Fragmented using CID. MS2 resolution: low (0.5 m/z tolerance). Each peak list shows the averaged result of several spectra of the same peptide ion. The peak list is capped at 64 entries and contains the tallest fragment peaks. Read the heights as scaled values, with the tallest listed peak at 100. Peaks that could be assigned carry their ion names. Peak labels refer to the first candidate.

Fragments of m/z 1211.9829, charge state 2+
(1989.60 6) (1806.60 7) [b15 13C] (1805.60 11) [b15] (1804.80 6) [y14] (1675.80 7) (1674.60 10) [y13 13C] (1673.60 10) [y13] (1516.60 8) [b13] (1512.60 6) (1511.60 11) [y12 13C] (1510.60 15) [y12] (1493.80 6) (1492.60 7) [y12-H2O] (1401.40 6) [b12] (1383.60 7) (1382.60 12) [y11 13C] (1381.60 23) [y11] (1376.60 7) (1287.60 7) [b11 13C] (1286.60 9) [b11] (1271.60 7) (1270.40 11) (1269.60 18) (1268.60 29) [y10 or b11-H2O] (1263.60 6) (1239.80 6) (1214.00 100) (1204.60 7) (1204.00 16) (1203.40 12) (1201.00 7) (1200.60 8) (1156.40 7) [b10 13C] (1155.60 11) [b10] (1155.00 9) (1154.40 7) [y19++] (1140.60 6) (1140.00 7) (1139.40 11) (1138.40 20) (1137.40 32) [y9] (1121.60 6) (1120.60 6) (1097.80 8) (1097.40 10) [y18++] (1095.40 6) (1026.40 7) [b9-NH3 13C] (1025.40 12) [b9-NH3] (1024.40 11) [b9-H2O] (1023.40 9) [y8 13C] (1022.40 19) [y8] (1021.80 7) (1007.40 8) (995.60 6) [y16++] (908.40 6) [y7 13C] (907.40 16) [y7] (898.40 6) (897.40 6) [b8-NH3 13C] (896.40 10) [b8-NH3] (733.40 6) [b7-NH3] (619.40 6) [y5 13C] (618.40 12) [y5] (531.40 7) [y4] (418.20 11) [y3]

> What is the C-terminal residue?
Arginine (R).

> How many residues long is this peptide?
Residue count: 20.

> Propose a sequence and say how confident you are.
1) DNFGGQMYELMDDC[Carbamidomethyl]ESIQDR, 99%

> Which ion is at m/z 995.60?
Ion: y16++. m/z: 995.60. Corresponds to the last 16 residues (GQMYELMDDCESIQDR), charge 2+.

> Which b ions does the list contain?
b10, b11, b12, b13 and b15.